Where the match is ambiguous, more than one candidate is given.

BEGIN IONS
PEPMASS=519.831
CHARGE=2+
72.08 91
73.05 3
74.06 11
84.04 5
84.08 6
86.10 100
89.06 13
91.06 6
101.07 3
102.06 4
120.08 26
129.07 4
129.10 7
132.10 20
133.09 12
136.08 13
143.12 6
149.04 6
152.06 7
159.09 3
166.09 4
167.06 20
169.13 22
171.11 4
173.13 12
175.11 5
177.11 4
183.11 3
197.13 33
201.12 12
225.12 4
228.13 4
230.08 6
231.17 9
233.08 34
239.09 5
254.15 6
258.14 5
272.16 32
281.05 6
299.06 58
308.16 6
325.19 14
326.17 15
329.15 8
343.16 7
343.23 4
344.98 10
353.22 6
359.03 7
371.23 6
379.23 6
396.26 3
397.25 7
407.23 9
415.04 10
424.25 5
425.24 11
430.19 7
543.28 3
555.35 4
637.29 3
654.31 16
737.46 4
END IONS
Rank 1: ISLGLPVGAVI
Assignment confidence: likely
Precursor neutral mass: 1037.647 Da
Fragment ions: 72.08 [imm(V)] | 86.10 [imm(L/I)] | 132.10 [y1] | 173.13 [a2] | 183.11 [b2-H2O] | 201.12 [b2] | 228.13 [internal VGA] | 231.17 [y2] | 254.15 [internal PVG] | 258.14 [internal SLG] | 325.19 [internal PVGA] | 343.23 [a4] | 353.22 [b4-H2O] | 371.23 [b4] | 424.25 [internal PVGAV] | 555.35 [y6] | 737.46 [b8]

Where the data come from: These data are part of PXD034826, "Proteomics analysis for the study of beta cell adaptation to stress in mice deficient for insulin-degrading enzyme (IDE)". Taxonomy: Mus musculus. Sample details: strain: NOD; material: pancreatic islets. Proteins were cut into peptides with trypsin. Source instrument: timsTOF. Processing: isotope clusters collapsed and converted to charge 1; other peaks left as measured.